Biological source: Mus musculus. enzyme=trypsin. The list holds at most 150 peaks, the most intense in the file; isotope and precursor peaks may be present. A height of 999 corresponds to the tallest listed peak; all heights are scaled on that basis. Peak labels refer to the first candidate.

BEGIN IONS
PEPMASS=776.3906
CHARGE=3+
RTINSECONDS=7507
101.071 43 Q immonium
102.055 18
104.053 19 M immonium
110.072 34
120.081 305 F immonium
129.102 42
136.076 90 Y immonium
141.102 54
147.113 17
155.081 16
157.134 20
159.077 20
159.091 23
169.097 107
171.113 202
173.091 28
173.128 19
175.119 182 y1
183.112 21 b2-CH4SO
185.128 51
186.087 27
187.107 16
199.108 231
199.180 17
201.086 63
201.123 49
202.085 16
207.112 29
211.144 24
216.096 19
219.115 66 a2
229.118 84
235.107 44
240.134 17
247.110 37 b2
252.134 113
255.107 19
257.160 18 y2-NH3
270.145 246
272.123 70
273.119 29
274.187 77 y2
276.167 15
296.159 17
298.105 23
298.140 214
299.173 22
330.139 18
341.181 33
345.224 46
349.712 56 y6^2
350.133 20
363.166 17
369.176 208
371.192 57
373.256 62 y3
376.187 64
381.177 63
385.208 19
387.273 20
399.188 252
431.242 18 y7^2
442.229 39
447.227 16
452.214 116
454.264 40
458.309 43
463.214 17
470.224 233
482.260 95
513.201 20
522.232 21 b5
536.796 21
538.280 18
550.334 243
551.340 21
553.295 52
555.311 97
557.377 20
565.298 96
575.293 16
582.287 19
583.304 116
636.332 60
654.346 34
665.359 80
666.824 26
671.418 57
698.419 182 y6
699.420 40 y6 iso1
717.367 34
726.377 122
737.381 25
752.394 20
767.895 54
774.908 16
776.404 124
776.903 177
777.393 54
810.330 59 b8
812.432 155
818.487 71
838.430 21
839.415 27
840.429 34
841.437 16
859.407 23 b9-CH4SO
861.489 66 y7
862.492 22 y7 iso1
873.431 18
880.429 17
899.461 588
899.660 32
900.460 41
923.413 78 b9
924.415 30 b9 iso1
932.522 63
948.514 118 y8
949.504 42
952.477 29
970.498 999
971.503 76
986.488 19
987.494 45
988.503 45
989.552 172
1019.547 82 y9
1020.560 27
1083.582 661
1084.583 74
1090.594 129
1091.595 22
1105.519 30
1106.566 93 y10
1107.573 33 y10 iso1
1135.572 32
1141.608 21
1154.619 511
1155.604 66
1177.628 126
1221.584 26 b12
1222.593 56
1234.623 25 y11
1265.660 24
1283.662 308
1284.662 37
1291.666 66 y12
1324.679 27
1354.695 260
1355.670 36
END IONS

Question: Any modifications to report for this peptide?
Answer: Yes. What should be reported: oxidation on M1 and carbamidomethylation on C6.

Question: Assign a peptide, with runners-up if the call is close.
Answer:
1) M[+15.9949]VFGAC[+57.0215]AGLIGQSASYPLDVVR (0.99)
Probably mixed in: TPAEALASFDYIVR (2+), giving b2 199.108, b3 270.145, y3 387.273, b4 399.188, b5 470.224, y4 550.334, b6 583.304, b7 654.346, y5 665.359, y6 812.432, y7 899.461, y8 970.498, y9 1083.582, y10 1154.619, y11 1283.662, y12 1354.695